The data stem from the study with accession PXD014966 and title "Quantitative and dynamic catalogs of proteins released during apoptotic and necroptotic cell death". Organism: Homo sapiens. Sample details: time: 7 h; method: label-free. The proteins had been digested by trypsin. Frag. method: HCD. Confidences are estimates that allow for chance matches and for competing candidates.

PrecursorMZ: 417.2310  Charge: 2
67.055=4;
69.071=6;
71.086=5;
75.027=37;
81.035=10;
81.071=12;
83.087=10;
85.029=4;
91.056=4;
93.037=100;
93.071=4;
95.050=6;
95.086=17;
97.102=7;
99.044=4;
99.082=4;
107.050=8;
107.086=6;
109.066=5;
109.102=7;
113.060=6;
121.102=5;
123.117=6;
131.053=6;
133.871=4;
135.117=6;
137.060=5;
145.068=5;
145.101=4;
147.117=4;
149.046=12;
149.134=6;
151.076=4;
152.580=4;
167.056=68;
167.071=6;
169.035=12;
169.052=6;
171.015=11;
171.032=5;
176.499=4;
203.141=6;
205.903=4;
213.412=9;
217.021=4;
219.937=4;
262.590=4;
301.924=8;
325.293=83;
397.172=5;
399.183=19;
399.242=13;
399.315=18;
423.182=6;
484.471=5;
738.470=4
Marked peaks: 399.183 (b4)
Proposed peptide: VPDSLFR
Confidence in the match: 60%
Alternative assignments: anything else (prob. 40%)
Measured neutral mass: 832.447 Da